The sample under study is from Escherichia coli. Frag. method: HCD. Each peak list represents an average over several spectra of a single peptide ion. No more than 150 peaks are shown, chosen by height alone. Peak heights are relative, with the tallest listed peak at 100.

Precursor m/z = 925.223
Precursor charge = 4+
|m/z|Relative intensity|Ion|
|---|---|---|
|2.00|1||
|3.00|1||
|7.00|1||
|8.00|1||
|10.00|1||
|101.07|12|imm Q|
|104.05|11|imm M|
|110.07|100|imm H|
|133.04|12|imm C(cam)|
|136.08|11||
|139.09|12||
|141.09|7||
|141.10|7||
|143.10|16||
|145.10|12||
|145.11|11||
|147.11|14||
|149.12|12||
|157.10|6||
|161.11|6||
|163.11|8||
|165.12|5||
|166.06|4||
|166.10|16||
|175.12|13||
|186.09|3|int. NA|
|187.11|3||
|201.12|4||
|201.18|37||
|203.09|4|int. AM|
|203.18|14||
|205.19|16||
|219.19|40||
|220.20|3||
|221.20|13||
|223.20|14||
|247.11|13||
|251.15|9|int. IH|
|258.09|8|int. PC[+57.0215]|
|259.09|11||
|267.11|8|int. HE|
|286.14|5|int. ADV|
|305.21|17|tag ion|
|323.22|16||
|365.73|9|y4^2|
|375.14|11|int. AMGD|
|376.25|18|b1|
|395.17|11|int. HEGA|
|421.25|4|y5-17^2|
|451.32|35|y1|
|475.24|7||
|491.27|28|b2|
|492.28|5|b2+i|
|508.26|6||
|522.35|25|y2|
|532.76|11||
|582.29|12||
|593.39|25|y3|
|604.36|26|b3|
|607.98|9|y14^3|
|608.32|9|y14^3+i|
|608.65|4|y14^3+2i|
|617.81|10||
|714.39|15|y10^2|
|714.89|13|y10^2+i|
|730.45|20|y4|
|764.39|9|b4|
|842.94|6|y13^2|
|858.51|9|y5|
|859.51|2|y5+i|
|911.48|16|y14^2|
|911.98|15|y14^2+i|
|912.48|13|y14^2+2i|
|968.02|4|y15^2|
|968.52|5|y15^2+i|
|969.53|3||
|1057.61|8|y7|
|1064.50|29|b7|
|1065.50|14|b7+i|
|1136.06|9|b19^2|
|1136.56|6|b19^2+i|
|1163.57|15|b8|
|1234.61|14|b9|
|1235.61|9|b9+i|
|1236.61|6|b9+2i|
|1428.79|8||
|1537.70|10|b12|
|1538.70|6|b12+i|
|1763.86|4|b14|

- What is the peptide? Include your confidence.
  1. [+304.2054]-ADLC[+57.0215]NADVAMGDLLIHEGAPC[+57.0215]IAQQHAAK[+304.2054], probability 99%

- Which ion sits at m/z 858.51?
  m/z 858.51 is assigned as y5, that is, the last 5 residues (QHAAK), charge 1+.

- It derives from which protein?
  Inducible ornithine decarboxylase (speF, P24169), residues 157 to 185.